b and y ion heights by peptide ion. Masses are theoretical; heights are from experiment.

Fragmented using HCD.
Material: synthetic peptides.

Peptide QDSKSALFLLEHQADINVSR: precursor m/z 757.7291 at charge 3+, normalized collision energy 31
x: 175.119 intensity: 294 ion: y1
x: 244.093 intensity: 206 ion: b2
x: 262.151 intensity: 147 ion: y2
x: 331.125 intensity: 59 ion: b3
x: 475.262 intensity: 206 ion: y4
x: 520.268 intensity: 559 ion: y9(2+)
x: 584.789 intensity: 147 ion: y10(2+)
x: 588.346 intensity: 559 ion: y5
x: 641.331 intensity: 294 ion: y11(2+)
x: 685.359 intensity: 177 ion: b12(2+)
x: 697.873 intensity: 235 ion: y12(2+)
x: 703.373 intensity: 294 ion: y6
x: 771.407 intensity: 265 ion: y13(2+)
x: 774.410 intensity: 1000 ion: y7
x: 827.949 intensity: 147 ion: y14(2+)
x: 842.420 intensity: 88 ion: b15(2+)
x: 863.468 intensity: 206 ion: y15(2+)
x: 877.441 intensity: 88 ion: b8
x: 902.469 intensity: 824 ion: y8
x: 906.984 intensity: 500 ion: y16(2+)
x: 971.031 intensity: 59 ion: y17(2+)
x: 1014.547 intensity: 294 ion: y18(2+)
x: 1039.528 intensity: 647 ion: y9
x: 1168.571 intensity: 382 ion: y10
x: 1281.655 intensity: 88 ion: y11

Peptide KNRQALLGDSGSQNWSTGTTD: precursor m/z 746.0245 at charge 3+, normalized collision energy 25
x: 134.045 intensity: 182 ion: y1
x: 235.092 intensity: 1000 ion: y2
x: 336.140 intensity: 78 ion: y3
x: 356.217 intensity: 143 ion: b6(2+)
x: 393.162 intensity: 91 ion: y4
x: 412.759 intensity: 273 ion: b7(2+)
x: 494.209 intensity: 260 ion: y5
x: 498.783 intensity: 169 ion: b9(2+)
x: 542.299 intensity: 156 ion: b10(2+)
x: 581.241 intensity: 117 ion: y6
x: 614.326 intensity: 364 ion: b12(2+)
x: 678.355 intensity: 312 ion: b13(2+)
x: 735.376 intensity: 468 ion: b14(2+)
x: 828.416 intensity: 727 ion: b15(2+)
x: 871.932 intensity: 636 ion: b16(2+)
x: 922.456 intensity: 390 ion: b17(2+)
x: 950.967 intensity: 428 ion: b18(2+)
x: 996.559 intensity: 78 ion: b9
x: 1001.490 intensity: 714 ion: b19(2+)
x: 1227.644 intensity: 299 ion: b12

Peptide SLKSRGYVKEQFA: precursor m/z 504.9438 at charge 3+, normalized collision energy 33
x: 201.123 intensity: 130 ion: b2
x: 237.123 intensity: 230 ion: y2
x: 286.679 intensity: 20 ion: b5(2+)
x: 365.182 intensity: 10 ion: y3
x: 396.722 intensity: 20 ion: b7(2+)
x: 446.256 intensity: 130 ion: b8(2+)
x: 510.303 intensity: 90 ion: b9(2+)
x: 549.291 intensity: 20 ion: y9(2+)
x: 574.825 intensity: 130 ion: b10(2+)
x: 592.807 intensity: 270 ion: y10(2+)
x: 622.320 intensity: 50 ion: y5
x: 638.854 intensity: 160 ion: b11(2+)
x: 656.854 intensity: 1000 ion: y11(2+)
x: 712.388 intensity: 30 ion: b12(2+)
x: 713.396 intensity: 70 ion: y12(2+)
x: 721.388 intensity: 30 ion: y6
x: 792.436 intensity: 20 ion: b7
x: 891.505 intensity: 50 ion: b8
x: 1019.600 intensity: 20 ion: b9
x: 1148.642 intensity: 10 ion: b10

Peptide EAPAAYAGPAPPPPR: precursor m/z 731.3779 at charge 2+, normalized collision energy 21
x: 201.087 intensity: 20 ion: b2
x: 272.172 intensity: 10 ion: y2
x: 369.177 intensity: 30 ion: b4
x: 369.224 intensity: 40 ion: y3
x: 440.214 intensity: 100 ion: b5
x: 466.277 intensity: 50 ion: y4
x: 511.775 intensity: 20 ion: y10(2+)
x: 547.293 intensity: 10 ion: y11(2+)
x: 563.330 intensity: 290 ion: y5
x: 603.277 intensity: 120 ion: b6
x: 631.338 intensity: 1000 ion: y13(2+)
x: 666.857 intensity: 20 ion: y14(2+)
x: 674.314 intensity: 150 ion: b7
x: 788.441 intensity: 310 ion: y8
x: 859.478 intensity: 190 ion: y9
x: 899.426 intensity: 80 ion: b10
x: 996.479 intensity: 10 ion: b11
x: 1022.542 intensity: 120 ion: y10
x: 1093.579 intensity: 40 ion: y11
x: 1164.616 intensity: 10 ion: y12
x: 1261.669 intensity: 20 ion: y13

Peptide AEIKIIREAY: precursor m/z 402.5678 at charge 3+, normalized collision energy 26
x: 182.081 intensity: 310 ion: y1
x: 201.087 intensity: 430 ion: b2
x: 253.118 intensity: 30 ion: y2
x: 314.171 intensity: 40 ion: b3
x: 382.719 intensity: 10 ion: y6(2+)
x: 412.771 intensity: 180 ion: b7(2+)
x: 442.266 intensity: 40 ion: b4
x: 446.766 intensity: 530 ion: y7(2+)
x: 477.293 intensity: 180 ion: b8(2+)
x: 503.308 intensity: 1000 ion: y8(2+)
x: 512.811 intensity: 400 ion: b9(2+)
x: 538.262 intensity: 270 ion: y4
x: 555.350 intensity: 80 ion: b5
x: 567.830 intensity: 500 ion: y9(2+)
x: 651.346 intensity: 470 ion: y5
x: 764.430 intensity: 780 ion: y6
x: 824.535 intensity: 80 ion: b7
x: 892.525 intensity: 130 ion: y7
x: 953.578 intensity: 10 ion: b8

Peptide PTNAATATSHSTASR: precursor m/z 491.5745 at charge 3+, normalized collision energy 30
x: 175.119 intensity: 90 ion: y1
x: 199.108 intensity: 660 ion: b2
x: 313.151 intensity: 400 ion: b3
x: 329.667 intensity: 360 ion: y6(2+)
x: 333.188 intensity: 80 ion: y3
x: 373.183 intensity: 90 ion: y7(2+)
x: 384.188 intensity: 250 ion: b4
x: 423.707 intensity: 110 ion: y8(2+)
x: 434.236 intensity: 300 ion: y4
x: 455.225 intensity: 60 ion: b5
x: 459.225 intensity: 420 ion: y9(2+)
x: 476.728 intensity: 60 ion: b10(2+)
x: 509.749 intensity: 620 ion: y10(2+)
x: 521.268 intensity: 950 ion: y5
x: 545.268 intensity: 820 ion: y11(2+)
x: 556.273 intensity: 70 ion: b6
x: 580.786 intensity: 660 ion: y12(2+)
x: 637.808 intensity: 1000 ion: y13(2+)
x: 658.327 intensity: 520 ion: y6
x: 688.332 intensity: 1000 ion: y14(2+)
x: 745.359 intensity: 610 ion: y7
x: 846.406 intensity: 710 ion: y8
x: 917.444 intensity: 540 ion: y9
x: 1018.491 intensity: 740 ion: y10
x: 1089.528 intensity: 350 ion: y11
x: 1160.565 intensity: 80 ion: y12

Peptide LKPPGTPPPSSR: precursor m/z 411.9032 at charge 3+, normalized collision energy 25
x: 175.119 intensity: 20 ion: y1
x: 223.622 intensity: 30 ion: y4(2+)
x: 242.186 intensity: 120 ion: b2
x: 272.148 intensity: 340 ion: y5(2+)
x: 297.684 intensity: 30 ion: b6(2+)
x: 320.674 intensity: 1000 ion: y6(2+)
x: 339.239 intensity: 30 ion: b3
x: 346.211 intensity: 110 ion: b7(2+)
x: 349.183 intensity: 30 ion: y3
x: 394.737 intensity: 30 ion: b8(2+)
x: 446.236 intensity: 740 ion: y4
x: 448.235 intensity: 50 ion: y9(2+)
x: 493.313 intensity: 30 ion: b5
x: 496.762 intensity: 520 ion: y10(2+)
x: 543.289 intensity: 910 ion: y5
x: 560.809 intensity: 60 ion: y11(2+)
x: 594.361 intensity: 190 ion: b6
x: 640.341 intensity: 300 ion: y6
x: 691.414 intensity: 20 ion: b7
x: 798.410 intensity: 10 ion: y8
x: 895.463 intensity: 30 ion: y9

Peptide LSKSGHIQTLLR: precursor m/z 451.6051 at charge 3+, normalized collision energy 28
x: 175.119 intensity: 70 ion: y1
x: 201.123 intensity: 90 ion: b2
x: 288.203 intensity: 30 ion: y2
x: 305.669 intensity: 60 ion: b6(2+)
x: 315.700 intensity: 10 ion: y5(2+)
x: 362.211 intensity: 30 ion: b7(2+)
x: 372.242 intensity: 40 ion: y6(2+)
x: 401.287 intensity: 50 ion: y3
x: 426.240 intensity: 40 ion: b8(2+)
x: 440.772 intensity: 110 ion: y7(2+)
x: 469.283 intensity: 70 ion: y8(2+)
x: 502.335 intensity: 250 ion: y4
x: 512.799 intensity: 470 ion: y9(2+)
x: 576.846 intensity: 560 ion: y10(2+)
x: 610.331 intensity: 210 ion: b6
x: 620.362 intensity: 1000 ion: y11(2+)
x: 630.393 intensity: 350 ion: y5
x: 723.415 intensity: 20 ion: b7
x: 743.477 intensity: 140 ion: y6
x: 880.536 intensity: 20 ion: y7
x: 937.558 intensity: 40 ion: y8
x: 1024.590 intensity: 80 ion: y9

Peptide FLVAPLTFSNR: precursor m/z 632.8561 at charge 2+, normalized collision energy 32
x: 175.119 intensity: 30 ion: y1
x: 261.160 intensity: 870 ion: b2
x: 360.228 intensity: 290 ion: b3
x: 376.194 intensity: 30 ion: y3
x: 417.727 intensity: 210 ion: y7(2+)
x: 431.265 intensity: 50 ion: b4
x: 453.246 intensity: 40 ion: y8(2+)
x: 523.262 intensity: 70 ion: y4
x: 624.310 intensity: 170 ion: y5
x: 737.394 intensity: 80 ion: y6
x: 834.447 intensity: 1000 ion: y7
x: 905.484 intensity: 420 ion: y8
x: 1004.552 intensity: 370 ion: y9
x: 1117.636 intensity: 10 ion: y10

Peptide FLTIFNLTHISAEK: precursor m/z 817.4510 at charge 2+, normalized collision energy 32
x: 147.113 intensity: 140 ion: y1
x: 261.160 intensity: 840 ion: b2
x: 276.155 intensity: 80 ion: y2
x: 347.193 intensity: 100 ion: y3
x: 362.207 intensity: 720 ion: b3
x: 434.225 intensity: 380 ion: y4
x: 475.292 intensity: 40 ion: b4
x: 506.775 intensity: 40 ion: y9(2+)
x: 547.309 intensity: 210 ion: y5
x: 580.309 intensity: 260 ion: y10(2+)
x: 622.360 intensity: 20 ion: b5
x: 636.851 intensity: 110 ion: y11(2+)
x: 684.367 intensity: 320 ion: y6
x: 687.375 intensity: 260 ion: y12(2+)
x: 736.403 intensity: 10 ion: b6
x: 743.917 intensity: 60 ion: y13(2+)
x: 744.398 intensity: 50 ion: b13(2+)
x: 785.415 intensity: 440 ion: y7
x: 849.487 intensity: 30 ion: b7
x: 898.499 intensity: 250 ion: y8
x: 950.535 intensity: 10 ion: b8
x: 1012.542 intensity: 520 ion: y9
x: 1087.594 intensity: 30 ion: b9
x: 1159.611 intensity: 1000 ion: y10
x: 1200.678 intensity: 50 ion: b10
x: 1272.695 intensity: 220 ion: y11
x: 1287.710 intensity: 20 ion: b11
x: 1358.747 intensity: 10 ion: b12
x: 1373.742 intensity: 350 ion: y12
x: 1486.826 intensity: 10 ion: y13
x: 1487.789 intensity: 30 ion: b13

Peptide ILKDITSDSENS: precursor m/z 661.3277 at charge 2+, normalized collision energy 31
x: 106.050 intensity: 121 ion: y1
x: 220.093 intensity: 1000 ion: y2
x: 227.175 intensity: 472 ion: b2
x: 349.135 intensity: 77 ion: y3
x: 355.270 intensity: 132 ion: b3
x: 436.167 intensity: 66 ion: y4
x: 443.748 intensity: 110 ion: b8(2+)
x: 470.297 intensity: 714 ion: b4
x: 487.264 intensity: 187 ion: b9(2+)
x: 551.194 intensity: 66 ion: y5
x: 551.785 intensity: 110 ion: b10(2+)
x: 583.381 intensity: 747 ion: b5
x: 638.226 intensity: 88 ion: y6
x: 684.429 intensity: 439 ion: b6
x: 739.274 intensity: 165 ion: y7
x: 771.461 intensity: 132 ion: b7
x: 886.488 intensity: 461 ion: b8
x: 973.520 intensity: 341 ion: b9
x: 1095.480 intensity: 450 ion: y10
x: 1102.563 intensity: 648 ion: b10
x: 1208.564 intensity: 143 ion: y11

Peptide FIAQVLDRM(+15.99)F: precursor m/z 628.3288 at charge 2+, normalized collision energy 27
x: 166.086 intensity: 30 ion: y1
x: 261.160 intensity: 920 ion: b2
x: 313.122 intensity: 50 ion: y2
x: 332.197 intensity: 250 ion: b3
x: 349.171 intensity: 10 ion: y5(2+)
x: 398.705 intensity: 10 ion: y6(2+)
x: 460.255 intensity: 210 ion: b4
x: 462.734 intensity: 60 ion: y7(2+)
x: 469.223 intensity: 140 ion: y3
x: 472.272 intensity: 60 ion: b8(2+)
x: 498.253 intensity: 120 ion: y8(2+)
x: 545.789 intensity: 60 ion: b9(2+)
x: 554.795 intensity: 30 ion: y9(2+)
x: 559.324 intensity: 140 ion: b5
x: 584.250 intensity: 320 ion: y4
x: 672.408 intensity: 20 ion: b6
x: 697.334 intensity: 730 ion: y5
x: 796.402 intensity: 550 ion: y6
x: 924.461 intensity: 290 ion: y7
x: 943.536 intensity: 40 ion: b8
x: 995.498 intensity: 1000 ion: y8
x: 1108.582 intensity: 40 ion: y9